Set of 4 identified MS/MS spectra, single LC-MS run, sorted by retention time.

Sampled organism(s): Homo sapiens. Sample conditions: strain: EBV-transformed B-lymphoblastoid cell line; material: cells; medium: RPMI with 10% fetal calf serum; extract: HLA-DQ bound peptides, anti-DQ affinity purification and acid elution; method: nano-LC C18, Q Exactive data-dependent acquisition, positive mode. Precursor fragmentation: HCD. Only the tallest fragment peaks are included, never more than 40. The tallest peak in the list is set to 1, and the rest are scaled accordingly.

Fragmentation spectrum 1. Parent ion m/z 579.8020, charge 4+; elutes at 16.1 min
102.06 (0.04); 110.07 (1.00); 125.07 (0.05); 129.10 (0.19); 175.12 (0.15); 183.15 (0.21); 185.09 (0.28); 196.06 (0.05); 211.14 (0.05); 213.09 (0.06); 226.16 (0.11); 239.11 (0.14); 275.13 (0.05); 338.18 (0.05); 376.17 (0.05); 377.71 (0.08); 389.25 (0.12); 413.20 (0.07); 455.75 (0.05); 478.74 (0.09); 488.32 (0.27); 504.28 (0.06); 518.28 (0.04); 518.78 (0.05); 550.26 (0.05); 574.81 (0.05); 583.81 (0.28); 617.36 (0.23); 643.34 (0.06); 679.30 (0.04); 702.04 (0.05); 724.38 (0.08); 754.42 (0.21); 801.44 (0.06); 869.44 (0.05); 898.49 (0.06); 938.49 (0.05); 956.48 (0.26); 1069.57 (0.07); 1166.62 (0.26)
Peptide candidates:
1) DPPKTHVTHHPISDHEVTLR	0.99
Mods: none | Cleavages seen: 10 of 19 | Observed mass: 2315.179 Da
Explained peaks: 102.06 imm. E | 110.07 imm. H | 175.12 y1 | 183.15 internal PI-28 | 185.09 a2 | 211.14 internal PI | 213.09 b2 | 226.16 internal PK | 239.11 internal TH | 275.13 internal HH | 338.18 internal THV | 376.17 internal THH | 377.71 y6^2 | 389.25 y3 | 413.20 internal PISD | 478.74 y8^2 | 488.32 y4 | 550.26 internal PISDH | 574.81 y10-18^2 | 583.81 y10^2 | 617.36 y5 | 643.34 y11-18^2 | 679.30 internal PISDHE | 702.04 y18^3 | 724.38 b13^2 | 754.42 y6 | 869.44 y7 | 956.48 y8 | 1069.57 y9 | 1166.62 y10

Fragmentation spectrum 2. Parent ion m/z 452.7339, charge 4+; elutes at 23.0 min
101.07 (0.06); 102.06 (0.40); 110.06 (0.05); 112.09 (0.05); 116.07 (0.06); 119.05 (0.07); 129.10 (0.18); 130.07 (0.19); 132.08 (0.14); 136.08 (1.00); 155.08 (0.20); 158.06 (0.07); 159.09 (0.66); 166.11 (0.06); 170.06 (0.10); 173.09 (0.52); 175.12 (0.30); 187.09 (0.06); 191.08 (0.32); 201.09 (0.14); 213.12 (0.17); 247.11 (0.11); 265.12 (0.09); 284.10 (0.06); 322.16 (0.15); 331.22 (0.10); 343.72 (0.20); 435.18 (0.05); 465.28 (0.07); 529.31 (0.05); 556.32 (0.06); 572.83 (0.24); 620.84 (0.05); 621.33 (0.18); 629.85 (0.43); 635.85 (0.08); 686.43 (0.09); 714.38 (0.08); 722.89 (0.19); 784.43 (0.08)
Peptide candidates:
1) AEYWNSQKDLLERR	0.99
Mods: none | Cleavages seen: 9 of 13 | Protein's organism: Homo sapiens | Observed mass: 1806.906 Da
Explained peaks: 101.07 imm. Q | 102.06 imm. E | 112.09 imm. R-17 | 136.08 imm. Y | 159.09 imm. W | 166.11 y2^2 | 173.09 a2 | 175.12 y1 | 201.09 b2 | 331.22 y2 | 343.72 y5^2 | 465.28 y7^2 | 529.31 y8^2 | 556.32 y4-17 | 572.83 y9^2 | 620.84 y10-18^2 | 621.33 y10-17^2 | 629.85 y10^2 | 686.43 y5 | 714.38 y11-17^2 | 722.89 y11^2 | 784.43 y6-17

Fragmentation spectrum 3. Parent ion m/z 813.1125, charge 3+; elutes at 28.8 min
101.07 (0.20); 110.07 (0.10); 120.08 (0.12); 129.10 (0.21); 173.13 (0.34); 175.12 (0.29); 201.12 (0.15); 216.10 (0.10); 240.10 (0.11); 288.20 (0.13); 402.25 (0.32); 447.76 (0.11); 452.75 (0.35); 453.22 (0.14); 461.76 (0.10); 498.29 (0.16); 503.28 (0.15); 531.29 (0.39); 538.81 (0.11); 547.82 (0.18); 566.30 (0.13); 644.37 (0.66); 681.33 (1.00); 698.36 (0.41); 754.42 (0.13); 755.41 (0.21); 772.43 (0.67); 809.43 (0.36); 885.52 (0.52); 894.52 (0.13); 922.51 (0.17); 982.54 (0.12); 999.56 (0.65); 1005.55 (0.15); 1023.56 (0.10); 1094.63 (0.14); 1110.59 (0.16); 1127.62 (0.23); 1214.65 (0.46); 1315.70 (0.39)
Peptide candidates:
1) [Gln->pyro-Glu]-QQGRLDKLTVTSQNLQLENLR	0.99
Mods: cyclisation to pyroglutamate on the N-terminus | Cleavages seen: 18 of 20 | Protein's organism: Homo sapiens | Observed mass: 2436.316 Da
Explained peaks: 101.07 imm. Q | 173.13 internal TV-28 | 175.12 y1 | 201.12 internal TV | 216.10 internal SQ | 240.10 b2 | 288.20 y2 | 402.25 y3 | 452.75 b8-18^2 | 453.22 b4 | 461.76 b8^2 | 503.28 b9-18^2 | 531.29 y4 | 566.30 b5 | 644.37 y5 | 681.33 b6 | 754.42 y6-18 | 755.41 y6-17 | 772.43 y6 | 809.43 b7 | 885.52 y7 | 894.52 a8 | 922.51 b8 | 982.54 y8-17 | 999.56 y8 | 1005.55 b9-18 | 1023.56 b9 | 1110.59 y9-17 | 1127.62 y9 | 1214.65 y10 | 1315.70 y11

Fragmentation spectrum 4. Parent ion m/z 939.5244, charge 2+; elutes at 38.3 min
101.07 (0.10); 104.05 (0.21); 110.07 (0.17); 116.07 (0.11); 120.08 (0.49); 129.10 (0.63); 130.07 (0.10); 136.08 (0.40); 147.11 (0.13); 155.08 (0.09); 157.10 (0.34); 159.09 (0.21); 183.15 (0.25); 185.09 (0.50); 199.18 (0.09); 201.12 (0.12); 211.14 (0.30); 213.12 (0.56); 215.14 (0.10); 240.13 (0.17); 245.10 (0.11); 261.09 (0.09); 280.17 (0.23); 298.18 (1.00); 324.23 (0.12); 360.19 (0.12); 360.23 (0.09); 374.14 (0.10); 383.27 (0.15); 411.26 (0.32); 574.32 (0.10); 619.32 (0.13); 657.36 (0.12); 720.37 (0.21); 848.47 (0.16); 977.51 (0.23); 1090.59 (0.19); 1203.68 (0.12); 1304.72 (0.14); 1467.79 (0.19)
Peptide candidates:
1) SPLLYTLIEKTMQNVK	0.99
Mods: none | Cleavages seen: 12 of 15 | Protein's organism: Homo sapiens | Observed mass: 1877.034 Da
Explained peaks: 101.07 imm. Q | 104.05 imm. M | 129.10 y1-18 | 136.08 imm. Y | 147.11 y1 | 157.10 a2 | 183.15 internal PL-28 | 185.09 b2 | 211.14 internal PL | 215.14 internal TL | 280.17 b3-18 | 298.18 b3 | 324.23 internal PLL | 360.23 y3 | 383.27 a4 | 411.26 b4 | 574.32 b5 | 619.32 y5 | 657.36 b6-18 | 720.37 y6 | 848.47 y7 | 977.51 y8 | 1090.59 y9 | 1203.68 y10 | 1304.72 y11 | 1467.79 y12